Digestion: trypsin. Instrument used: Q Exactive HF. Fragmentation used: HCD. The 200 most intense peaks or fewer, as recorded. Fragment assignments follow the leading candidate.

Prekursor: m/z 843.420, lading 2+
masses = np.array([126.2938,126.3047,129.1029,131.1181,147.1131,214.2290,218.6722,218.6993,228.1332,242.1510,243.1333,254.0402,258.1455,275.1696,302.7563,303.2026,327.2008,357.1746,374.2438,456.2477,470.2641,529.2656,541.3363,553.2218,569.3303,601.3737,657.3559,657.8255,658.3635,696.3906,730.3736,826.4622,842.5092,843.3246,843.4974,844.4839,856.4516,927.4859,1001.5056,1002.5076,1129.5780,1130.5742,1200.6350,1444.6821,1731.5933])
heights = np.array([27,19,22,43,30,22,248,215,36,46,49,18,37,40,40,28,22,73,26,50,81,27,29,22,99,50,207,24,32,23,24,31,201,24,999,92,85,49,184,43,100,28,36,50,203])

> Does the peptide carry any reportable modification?
Yes. Reportable: deamidation on N14.

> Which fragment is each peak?
y1 147.1131, y3 303.2026, y7 657.3559, y9 856.4516, y10 927.4859, y12 1129.5780, y13 1200.6350, y15 1444.6821, b2 242.1510, b3 357.1746, y1-18 129.1029, y7 isotope 658.3635, y12 isotope 1130.5742

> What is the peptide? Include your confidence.
LQDEATTAAQPAAN[+0.9840]GVK
Chance of being right: 0.90
Close rivals: none

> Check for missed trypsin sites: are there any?
Zero.

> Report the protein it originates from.
Novel acetylcholine receptor chaperone (BEST:CK00246, Q8T0T9), residues 142 to 158.